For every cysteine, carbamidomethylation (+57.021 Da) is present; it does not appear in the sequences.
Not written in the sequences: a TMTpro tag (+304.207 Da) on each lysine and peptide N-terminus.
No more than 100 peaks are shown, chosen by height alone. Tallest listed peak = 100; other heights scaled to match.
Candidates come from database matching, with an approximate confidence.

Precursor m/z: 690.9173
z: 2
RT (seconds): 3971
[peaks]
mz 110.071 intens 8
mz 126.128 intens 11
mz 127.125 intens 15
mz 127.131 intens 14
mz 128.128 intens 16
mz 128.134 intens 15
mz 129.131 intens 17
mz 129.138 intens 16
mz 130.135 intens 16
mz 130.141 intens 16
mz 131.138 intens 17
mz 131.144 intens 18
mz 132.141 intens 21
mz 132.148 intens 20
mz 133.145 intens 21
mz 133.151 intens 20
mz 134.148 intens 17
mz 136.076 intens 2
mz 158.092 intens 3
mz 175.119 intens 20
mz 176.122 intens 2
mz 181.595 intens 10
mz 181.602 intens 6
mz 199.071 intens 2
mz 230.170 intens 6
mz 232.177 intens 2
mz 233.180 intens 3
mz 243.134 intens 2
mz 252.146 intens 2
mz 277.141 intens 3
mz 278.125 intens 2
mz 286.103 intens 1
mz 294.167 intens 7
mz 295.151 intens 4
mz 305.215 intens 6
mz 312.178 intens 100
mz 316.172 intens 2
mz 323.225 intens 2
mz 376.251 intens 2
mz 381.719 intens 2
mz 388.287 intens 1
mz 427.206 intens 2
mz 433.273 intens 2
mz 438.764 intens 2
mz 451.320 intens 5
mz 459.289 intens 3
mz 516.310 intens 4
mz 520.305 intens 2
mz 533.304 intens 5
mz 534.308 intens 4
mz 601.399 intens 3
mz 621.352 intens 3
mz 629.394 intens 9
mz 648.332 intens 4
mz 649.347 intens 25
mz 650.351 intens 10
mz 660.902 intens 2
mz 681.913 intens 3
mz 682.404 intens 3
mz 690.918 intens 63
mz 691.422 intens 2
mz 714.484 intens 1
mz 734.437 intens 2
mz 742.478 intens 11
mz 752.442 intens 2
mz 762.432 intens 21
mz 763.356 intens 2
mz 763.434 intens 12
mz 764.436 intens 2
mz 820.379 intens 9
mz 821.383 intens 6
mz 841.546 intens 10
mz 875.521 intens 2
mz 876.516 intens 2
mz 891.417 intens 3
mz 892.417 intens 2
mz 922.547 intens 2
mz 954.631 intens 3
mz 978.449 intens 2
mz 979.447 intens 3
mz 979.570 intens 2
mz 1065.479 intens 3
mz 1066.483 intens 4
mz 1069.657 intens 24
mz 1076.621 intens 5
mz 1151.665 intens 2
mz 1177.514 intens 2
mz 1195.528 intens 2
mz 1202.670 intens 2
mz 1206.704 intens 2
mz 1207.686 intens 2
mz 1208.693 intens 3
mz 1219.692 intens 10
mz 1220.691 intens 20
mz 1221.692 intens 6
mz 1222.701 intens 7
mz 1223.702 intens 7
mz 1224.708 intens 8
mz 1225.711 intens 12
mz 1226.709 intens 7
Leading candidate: PGGLLVIDHR
Reliability: secure
Close rivals: none
Monoisotopic mass: 1379.8210 Da; Matched intensity: 67%; Bonds covered: 9 of 9; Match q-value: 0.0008; Measured neutral mass: 1379.820 Da; Order not shown by the fragments: none
What each peak is: immonium H (110.071), reporter ion (126.128), reporter ion (127.125), reporter ion (127.131), reporter ion (128.128), reporter ion (128.134), reporter ion (129.131), reporter ion (129.138), reporter ion (130.135), reporter ion (130.141), reporter ion (131.138), reporter ion (131.144), reporter ion (132.141), reporter ion (132.148), reporter ion (133.145), reporter ion (133.151), reporter ion (134.148), y1-17 (158.092), y1 (175.119), y1 iso1 (176.122), y2-18 (294.167), y2-17 (295.151), intact tag (305.215), y2 (312.178), y3 (427.206), b2 (459.289), b3 (516.310), a4 (601.399), y5-18 (621.352), b4 (629.394), precursor-18(2+) (681.913), precursor-17(2+) (682.404), precursor(2+) (690.918), precursor(2+) iso1 (691.422), a5 (714.484), y6-18 (734.437), b5 (742.478), y6 (752.442), b6 (841.546), y8 (922.547), b7 (954.631), y9 (979.570), b8 (1069.657)

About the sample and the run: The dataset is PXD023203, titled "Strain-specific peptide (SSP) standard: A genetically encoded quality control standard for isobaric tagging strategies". organism=Mus musculus. Recorded for this sample: material: liver; mixed channels: liver from 8 mouse strains (129S1/SvImJ, A/J, C57BL/6J, CAST/EiJ, NOD/ShiLtJ, NZO/HlLtJ, PWK/PhJ, WSB/EiJ). Proteolysis: trypsin. The peptide ions were fragmented by HCD; the mass spectrometer was Orbitrap Eclipse.